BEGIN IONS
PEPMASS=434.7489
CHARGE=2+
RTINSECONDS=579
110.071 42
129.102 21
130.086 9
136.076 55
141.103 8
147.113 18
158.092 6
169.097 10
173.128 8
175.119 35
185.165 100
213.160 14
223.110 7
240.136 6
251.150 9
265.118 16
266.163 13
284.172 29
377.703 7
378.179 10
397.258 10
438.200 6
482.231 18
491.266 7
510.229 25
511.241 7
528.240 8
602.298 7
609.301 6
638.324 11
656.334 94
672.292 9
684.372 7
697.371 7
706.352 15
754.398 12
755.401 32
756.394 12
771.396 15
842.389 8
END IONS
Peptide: LVGSDLHK
Estimated confidence: 99%
PTMs: none
Mass error: +2.1 ppm
Intensity explained: 54%
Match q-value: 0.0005
From protein: EMILIN-1 (EMILIN1, E1BLS8)
Protein positions: 523-530
Measured neutral mass: 867.483 Da
Order not shown by the fragments: G3-D5
Peak identities:
- a2, 185.165
- y6, 656.334
- immonium H, 110.071
- y7, 755.401
- y2, 284.172
- y1-H2O, 129.102
- y1, 147.113
- b2, 213.160
- y2-H2O, 266.163
- y6-H2O, 638.324
- y3, 397.258
- int(LH), 251.150
- y1-NH3, 130.086

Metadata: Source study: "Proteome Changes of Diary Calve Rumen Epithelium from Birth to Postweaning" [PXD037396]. Sample species: Bos taurus. Sample conditions: strain: Holstein; material: rumen epithelium. enzyme=trypsin. The instrument in this experiment was Q Exactive HF; ions were fragmented by HCD.